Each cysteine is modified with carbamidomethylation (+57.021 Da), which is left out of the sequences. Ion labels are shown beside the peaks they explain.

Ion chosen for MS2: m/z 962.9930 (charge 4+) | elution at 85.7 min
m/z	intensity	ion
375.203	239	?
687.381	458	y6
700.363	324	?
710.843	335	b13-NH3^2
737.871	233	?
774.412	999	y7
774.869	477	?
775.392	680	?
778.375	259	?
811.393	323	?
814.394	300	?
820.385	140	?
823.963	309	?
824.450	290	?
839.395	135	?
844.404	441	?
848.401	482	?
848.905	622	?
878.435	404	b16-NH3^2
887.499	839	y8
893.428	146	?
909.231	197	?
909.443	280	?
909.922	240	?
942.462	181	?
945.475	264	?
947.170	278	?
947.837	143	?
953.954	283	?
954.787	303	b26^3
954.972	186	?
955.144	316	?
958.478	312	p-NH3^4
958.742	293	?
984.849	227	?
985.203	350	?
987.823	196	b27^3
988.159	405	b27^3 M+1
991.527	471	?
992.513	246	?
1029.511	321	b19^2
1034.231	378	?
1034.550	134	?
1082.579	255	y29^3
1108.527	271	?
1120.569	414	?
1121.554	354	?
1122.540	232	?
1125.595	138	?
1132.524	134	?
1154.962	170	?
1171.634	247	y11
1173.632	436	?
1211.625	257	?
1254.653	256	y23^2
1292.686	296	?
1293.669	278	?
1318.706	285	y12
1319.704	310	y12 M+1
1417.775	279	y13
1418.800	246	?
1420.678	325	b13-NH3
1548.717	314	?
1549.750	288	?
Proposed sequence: DTNGSQFFITTKPTPHLDGHHVVFGQVISGQEVVR with an M+1 precursor (0.60); alternatively DTN(deam)GSQFFITTKPTPHLDGHHVVFGQVISGQEVVR (0.25)
Protein: Peptidyl-prolyl cis-trans isomerase G (PPIG, Q13427); Protein's organism: Homo sapiens; Measured neutral mass: 3847.943 Da (M+1 peak)

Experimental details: Organism(s): Homo sapiens. Sample details: strain: U2OS; treatment: untreated; time: 0 h; extract: His10-SUMO-2 conjugate purification (denaturing). Enzymatic digestion was performed using trypsin. Dissociation method: HCD.